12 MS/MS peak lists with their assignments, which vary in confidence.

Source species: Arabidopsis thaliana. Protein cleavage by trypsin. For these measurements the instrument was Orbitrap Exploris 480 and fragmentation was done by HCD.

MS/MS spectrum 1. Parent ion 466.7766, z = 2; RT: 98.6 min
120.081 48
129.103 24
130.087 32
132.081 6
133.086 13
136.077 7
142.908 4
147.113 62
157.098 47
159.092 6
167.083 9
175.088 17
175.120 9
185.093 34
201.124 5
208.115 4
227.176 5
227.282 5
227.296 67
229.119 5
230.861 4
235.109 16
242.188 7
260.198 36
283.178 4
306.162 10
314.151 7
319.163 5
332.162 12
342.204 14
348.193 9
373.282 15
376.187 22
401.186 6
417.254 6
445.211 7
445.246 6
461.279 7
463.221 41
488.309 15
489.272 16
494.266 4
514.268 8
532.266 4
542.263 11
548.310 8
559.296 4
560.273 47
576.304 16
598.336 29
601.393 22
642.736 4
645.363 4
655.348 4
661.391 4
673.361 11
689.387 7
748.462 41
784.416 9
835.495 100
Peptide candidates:
* PSFLDILK | good, 90%
Fragment annotation:
147.11 → y1 +K
260.20 → y2 +L
373.28 → y3 +I
488.31 → y4 +D
601.39 → y5 +L
748.46 → y6 +F
835.50 → y7 +S
185.09 → b2 +PS
332.16 → b3 +F
445.25 → b4 +L
560.27 → b5 +D
673.36 → b6 +I
129.10 → y1-H2O
130.09 → y1-NH3
242.19 → y2-H2O
167.08 → b2-H2O
314.15 → b3-H2O
542.26 → b5-H2O
655.35 → b6-H2O
157.10 → a2
417.25 → a4
645.36 → a6
201.12 → int. LD-CO
227.18 → int. IL
229.12 → int. LD
235.11 → int. SF
342.20 → int. LDI
348.19 → int. SFL
376.19 → int. FLD
463.22 → int. SFLD
489.27 → int. FLDI
120.08 → F immonium

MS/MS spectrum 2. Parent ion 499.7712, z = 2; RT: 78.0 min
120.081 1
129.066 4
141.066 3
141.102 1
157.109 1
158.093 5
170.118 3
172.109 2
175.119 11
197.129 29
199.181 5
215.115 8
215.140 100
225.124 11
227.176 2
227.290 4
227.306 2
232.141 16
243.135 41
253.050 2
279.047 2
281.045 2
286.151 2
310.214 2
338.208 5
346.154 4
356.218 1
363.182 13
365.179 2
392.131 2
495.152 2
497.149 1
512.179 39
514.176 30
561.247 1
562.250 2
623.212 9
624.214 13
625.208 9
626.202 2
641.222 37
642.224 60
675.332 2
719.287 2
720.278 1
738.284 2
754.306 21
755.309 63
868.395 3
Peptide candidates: no reliable match

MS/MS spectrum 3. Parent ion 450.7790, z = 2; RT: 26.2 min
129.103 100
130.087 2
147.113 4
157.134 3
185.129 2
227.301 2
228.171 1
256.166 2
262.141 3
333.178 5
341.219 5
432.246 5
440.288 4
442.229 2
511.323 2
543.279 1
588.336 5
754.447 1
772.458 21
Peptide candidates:
* KAIAQELK | tentative, 60%
* KALGVGDIK | speculative, 15%
* anything else | speculative, 25%
More than one sequence is compatible with the scan.
Fragment annotation, assuming the first:
147.11 → y1 +K
588.34 → y5
772.46 → y7 +AI
754.45 → b7
129.10 → y1-H2O
130.09 → y1-NH3

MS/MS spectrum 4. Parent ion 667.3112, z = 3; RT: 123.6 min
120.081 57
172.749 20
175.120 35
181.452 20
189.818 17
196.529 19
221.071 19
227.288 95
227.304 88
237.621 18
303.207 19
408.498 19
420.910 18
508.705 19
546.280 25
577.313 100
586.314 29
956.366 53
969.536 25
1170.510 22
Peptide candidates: no confident match

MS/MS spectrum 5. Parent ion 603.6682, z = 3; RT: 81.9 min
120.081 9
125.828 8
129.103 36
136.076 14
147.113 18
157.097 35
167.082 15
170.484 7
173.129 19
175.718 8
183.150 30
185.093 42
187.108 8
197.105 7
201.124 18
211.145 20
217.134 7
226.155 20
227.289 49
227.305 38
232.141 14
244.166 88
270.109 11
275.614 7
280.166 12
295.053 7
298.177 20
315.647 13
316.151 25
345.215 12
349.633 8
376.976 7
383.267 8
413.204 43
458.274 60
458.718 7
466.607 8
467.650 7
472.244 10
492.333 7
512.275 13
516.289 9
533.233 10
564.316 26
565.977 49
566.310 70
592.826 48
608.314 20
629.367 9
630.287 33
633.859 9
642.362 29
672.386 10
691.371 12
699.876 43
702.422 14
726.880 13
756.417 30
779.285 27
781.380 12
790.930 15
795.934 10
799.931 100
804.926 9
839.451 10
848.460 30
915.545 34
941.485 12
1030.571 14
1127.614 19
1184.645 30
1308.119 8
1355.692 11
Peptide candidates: not identified

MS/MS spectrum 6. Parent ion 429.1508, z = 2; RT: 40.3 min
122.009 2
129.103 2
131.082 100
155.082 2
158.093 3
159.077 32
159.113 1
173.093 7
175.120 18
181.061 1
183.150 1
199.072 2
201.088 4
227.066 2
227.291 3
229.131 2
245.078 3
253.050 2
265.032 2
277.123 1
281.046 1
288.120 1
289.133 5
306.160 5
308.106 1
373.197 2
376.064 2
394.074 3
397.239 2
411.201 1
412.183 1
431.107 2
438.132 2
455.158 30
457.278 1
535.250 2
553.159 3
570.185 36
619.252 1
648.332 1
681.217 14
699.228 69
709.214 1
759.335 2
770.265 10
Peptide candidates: no confident match

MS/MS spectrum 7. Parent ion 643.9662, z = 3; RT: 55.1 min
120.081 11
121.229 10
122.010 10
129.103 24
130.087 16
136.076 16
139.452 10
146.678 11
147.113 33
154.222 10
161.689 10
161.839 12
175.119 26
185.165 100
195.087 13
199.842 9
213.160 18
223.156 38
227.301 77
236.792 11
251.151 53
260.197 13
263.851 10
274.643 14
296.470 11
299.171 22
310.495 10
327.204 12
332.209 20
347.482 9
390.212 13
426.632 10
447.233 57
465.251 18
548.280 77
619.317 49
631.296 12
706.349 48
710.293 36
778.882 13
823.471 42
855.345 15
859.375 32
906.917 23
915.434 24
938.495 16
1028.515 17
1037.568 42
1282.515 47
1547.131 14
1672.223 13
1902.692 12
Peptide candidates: no confident match

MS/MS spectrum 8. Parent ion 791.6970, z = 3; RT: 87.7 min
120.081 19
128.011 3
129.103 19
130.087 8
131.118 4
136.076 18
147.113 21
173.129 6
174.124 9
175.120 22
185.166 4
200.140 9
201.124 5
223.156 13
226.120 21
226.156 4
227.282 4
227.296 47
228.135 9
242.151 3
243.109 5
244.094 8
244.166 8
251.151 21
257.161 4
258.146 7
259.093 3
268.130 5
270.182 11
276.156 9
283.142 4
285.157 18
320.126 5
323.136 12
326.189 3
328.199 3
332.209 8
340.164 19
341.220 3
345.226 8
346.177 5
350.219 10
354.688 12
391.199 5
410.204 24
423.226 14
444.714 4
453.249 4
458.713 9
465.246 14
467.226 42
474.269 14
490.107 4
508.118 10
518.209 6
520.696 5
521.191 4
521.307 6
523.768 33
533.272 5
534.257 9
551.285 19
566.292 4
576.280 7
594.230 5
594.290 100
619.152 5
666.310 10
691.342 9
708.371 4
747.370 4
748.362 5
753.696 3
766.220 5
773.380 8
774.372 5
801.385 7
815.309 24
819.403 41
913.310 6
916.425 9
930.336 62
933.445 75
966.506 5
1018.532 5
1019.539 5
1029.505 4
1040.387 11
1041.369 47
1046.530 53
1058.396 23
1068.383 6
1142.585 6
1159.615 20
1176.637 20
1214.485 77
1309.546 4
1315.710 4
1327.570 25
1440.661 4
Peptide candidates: no confident match

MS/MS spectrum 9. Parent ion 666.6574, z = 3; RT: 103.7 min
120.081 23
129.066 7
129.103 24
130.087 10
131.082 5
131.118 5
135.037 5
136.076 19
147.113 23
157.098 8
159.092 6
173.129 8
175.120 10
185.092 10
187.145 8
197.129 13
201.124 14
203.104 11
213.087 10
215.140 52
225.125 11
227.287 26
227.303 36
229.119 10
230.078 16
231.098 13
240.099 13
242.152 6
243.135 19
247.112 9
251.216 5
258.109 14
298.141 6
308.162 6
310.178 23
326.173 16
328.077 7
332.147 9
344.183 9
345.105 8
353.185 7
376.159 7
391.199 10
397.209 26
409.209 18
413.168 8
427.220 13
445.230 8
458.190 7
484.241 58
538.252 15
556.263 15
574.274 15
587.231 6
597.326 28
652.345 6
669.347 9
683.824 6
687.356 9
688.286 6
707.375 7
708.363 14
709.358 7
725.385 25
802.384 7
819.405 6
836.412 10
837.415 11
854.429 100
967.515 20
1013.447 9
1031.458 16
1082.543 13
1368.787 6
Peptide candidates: no confident match

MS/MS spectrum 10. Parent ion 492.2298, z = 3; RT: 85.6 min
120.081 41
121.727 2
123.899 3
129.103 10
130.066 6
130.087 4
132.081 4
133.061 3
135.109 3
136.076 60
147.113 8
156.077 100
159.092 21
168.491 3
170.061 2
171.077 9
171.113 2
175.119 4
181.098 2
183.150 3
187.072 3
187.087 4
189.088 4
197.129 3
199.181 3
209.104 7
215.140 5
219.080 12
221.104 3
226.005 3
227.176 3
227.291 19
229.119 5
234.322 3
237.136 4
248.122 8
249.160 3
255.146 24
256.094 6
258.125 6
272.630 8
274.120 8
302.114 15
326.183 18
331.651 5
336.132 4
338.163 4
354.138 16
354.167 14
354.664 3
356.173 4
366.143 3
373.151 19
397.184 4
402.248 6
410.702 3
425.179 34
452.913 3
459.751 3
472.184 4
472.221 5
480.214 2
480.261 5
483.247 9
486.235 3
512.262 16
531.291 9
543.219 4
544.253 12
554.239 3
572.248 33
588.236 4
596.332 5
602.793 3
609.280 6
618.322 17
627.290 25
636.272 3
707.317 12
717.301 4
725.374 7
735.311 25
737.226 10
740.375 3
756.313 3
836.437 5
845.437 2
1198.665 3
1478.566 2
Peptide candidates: unknown

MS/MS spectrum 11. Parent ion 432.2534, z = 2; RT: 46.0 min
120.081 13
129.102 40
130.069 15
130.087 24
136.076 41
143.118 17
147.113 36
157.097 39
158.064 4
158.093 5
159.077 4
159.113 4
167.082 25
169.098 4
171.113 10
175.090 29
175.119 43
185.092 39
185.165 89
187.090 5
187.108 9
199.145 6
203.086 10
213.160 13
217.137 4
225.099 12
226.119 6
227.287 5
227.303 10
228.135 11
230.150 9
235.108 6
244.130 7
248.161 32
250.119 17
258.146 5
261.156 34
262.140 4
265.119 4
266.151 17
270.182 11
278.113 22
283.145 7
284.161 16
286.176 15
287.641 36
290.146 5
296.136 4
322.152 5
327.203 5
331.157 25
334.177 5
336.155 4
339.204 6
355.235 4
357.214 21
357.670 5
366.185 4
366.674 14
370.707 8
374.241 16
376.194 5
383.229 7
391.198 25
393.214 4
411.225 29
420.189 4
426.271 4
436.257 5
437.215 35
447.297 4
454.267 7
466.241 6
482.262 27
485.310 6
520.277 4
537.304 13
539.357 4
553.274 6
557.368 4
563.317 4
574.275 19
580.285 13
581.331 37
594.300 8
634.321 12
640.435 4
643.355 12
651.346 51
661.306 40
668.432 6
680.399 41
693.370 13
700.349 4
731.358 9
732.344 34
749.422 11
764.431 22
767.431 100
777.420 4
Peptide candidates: no peptide assigned

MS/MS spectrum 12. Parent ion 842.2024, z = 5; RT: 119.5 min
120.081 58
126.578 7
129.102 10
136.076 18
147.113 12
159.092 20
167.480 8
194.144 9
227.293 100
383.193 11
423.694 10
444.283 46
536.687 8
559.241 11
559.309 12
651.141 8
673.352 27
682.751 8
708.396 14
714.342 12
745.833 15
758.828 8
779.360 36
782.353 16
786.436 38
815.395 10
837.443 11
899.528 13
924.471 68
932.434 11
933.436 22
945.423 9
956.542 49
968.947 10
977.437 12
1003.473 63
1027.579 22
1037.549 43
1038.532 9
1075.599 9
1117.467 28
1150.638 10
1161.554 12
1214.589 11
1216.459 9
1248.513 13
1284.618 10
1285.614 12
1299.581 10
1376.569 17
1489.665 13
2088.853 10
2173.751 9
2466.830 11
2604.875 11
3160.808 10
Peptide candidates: not identified